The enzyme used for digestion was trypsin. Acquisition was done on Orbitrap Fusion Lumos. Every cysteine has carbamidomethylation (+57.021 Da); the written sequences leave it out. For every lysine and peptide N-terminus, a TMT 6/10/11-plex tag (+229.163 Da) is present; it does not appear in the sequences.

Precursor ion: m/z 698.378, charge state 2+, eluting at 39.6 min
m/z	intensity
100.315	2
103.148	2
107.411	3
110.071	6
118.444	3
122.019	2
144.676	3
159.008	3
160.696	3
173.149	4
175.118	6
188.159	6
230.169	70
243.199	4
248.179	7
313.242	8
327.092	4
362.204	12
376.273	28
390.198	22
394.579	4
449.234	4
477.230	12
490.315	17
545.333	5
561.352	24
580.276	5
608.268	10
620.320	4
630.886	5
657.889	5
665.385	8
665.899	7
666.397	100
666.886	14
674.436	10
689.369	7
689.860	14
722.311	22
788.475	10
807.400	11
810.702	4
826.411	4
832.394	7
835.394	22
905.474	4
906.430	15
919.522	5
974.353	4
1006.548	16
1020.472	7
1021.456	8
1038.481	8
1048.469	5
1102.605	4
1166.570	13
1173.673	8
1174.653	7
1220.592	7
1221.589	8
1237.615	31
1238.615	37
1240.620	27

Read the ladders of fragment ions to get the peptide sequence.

Given a precursor m/z of 698.378 and a charge of 2+, the neutral mass equals 1394.741 Da.

y series (read from the C-terminus; start 19.018, water plus a proton):
y1 376.273: +357.255 = K(+229.16)
y2 490.315: +114.042 = N
y3 561.352: +71.037 = A
y4 674.436: +113.084 = L/I
y5 788.475: +114.039 = N
y6 919.522: +131.047 = M
y7 1006.548: +87.026 = S
What remains between the final y ion and the whole peptide (MH+)? 389.20 = C(+57.02) with the terminal +229.16

b series, N-terminal end first, starting from the mass of a proton (1.007):
b1 390.198: +389.191 = C(+57.02) with the terminal +229.16
b2 477.230: +87.032 = S
b3 608.268: +131.038 = M
b4 722.311: +114.043 = N
b5 835.394: +113.083 = L/I
b6 906.430: +71.036 = A
b7 1020.472: +114.042 = N
Gap from the last b ion to MH+ - H2O: 357.27 = K(+229.16)

The sequence assigned to this spectrum is CSMNLANK, and its computed mass is 1394.742 Da. Note that the steps do not separate L from I.

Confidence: 0.99
Labelled peaks: 376.273 (y1) | 490.315 (y2) | 561.352 (y3) | 674.436 (y4) | 788.475 (y5) | 919.522 (y6) | 1006.548 (y7) | 390.198 (b1) | 477.230 (b2) | 608.268 (b3) | 722.311 (b4) | 835.394 (b5) | 906.430 (b6) | 1020.472 (b7) | 362.204 (a1) | 449.234 (a2) | 580.276 (a3) | 807.400 (a5) | 689.369 (precursor-H2O^2) | 689.860 (precursor-NH3^2) | 230.169 (intact tag)